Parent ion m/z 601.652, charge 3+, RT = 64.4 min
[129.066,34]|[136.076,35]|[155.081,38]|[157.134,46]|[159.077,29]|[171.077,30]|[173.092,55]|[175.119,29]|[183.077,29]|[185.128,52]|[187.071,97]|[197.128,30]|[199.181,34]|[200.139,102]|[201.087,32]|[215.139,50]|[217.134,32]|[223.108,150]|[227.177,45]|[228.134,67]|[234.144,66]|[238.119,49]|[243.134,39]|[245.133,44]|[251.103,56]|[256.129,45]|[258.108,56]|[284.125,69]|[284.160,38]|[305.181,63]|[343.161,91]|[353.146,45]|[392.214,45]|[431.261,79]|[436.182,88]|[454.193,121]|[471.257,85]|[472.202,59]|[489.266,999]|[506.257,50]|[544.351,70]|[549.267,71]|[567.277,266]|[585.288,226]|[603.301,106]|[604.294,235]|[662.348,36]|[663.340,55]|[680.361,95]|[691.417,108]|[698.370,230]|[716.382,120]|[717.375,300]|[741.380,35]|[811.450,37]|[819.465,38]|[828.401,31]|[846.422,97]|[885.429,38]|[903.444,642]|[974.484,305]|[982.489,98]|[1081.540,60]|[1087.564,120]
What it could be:
#1 EATSTLILAGEIDPSASK (99%)
Modifications: none; Formula: C77H131N19O30; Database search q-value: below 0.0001; Observed mass: 1801.934 Da
Ions assigned:
[129.066,34] [int. AG]|[136.076,35] [unassigned]|[155.081,38] [unassigned]|[157.134,46] [int. LA-CO]|[159.077,29] [int. SA]|[171.077,30] [unassigned]|[173.092,55] [a2]|[175.119,29] [unassigned]|[183.077,29] [b2-H2O]|[185.128,52] [int. LA]|[187.071,97] [int. GE]|[197.128,30] [int. TL-H2O]|[199.181,34] [int. LI-CO]|[200.139,102] [unassigned]|[201.087,32] [b2]|[215.139,50] [int. TL]|[217.134,32] [unassigned]|[223.108,150] [unassigned]|[227.177,45] [int. LI]|[228.134,67] [unassigned]|[234.144,66] [y2]|[238.119,49] [int. PSA-H2O]|[243.134,39] [int. EI]|[245.133,44] [y5++]|[251.103,56] [unassigned]|[256.129,45] [int. PSA]|[258.108,56] [int. AGE]|[284.125,69] [b3-H2O]|[284.160,38] [unassigned]|[305.181,63] [y3]|[343.161,91] [int. PSAS]|[353.146,45] [unassigned]|[392.214,45] [y4]|[431.261,79] [unassigned]|[436.182,88] [unassigned]|[454.193,121] [unassigned]|[471.257,85] [y5-H2O]|[472.202,59] [b5-H2O]|[489.266,999] [y5]|[506.257,50] [unassigned]|[544.351,70] [unassigned]|[549.267,71] [unassigned]|[567.277,266] [unassigned]|[585.288,226] [b6-H2O]|[603.301,106] [b6]|[604.294,235] [y6]|[662.348,36] [unassigned]|[663.340,55] [unassigned]|[680.361,95] [unassigned]|[691.417,108] [unassigned]|[698.370,230] [b7-H2O]|[716.382,120] [b7]|[717.375,300] [y7]|[741.380,35] [unassigned]|[811.450,37] [b8-H2O]|[819.465,38] [unassigned]|[828.401,31] [y8-H2O]|[846.422,97] [y8]|[885.429,38] [y9-H2O]|[903.444,642] [y9]|[974.484,305] [y10]|[982.489,98] [unassigned]|[1081.540,60] [unassigned]|[1087.564,120] [y11]

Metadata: The analysed material came from Sordaria macrospora. Sample conditions: strain: R19027 (wild type); genotype: wild type; genome: PRJNA391581; material: mycelium; time: 7 days; medium: BMM liquid medium; method: trypsin digestion, pH 8. Proteolysis: trypsin.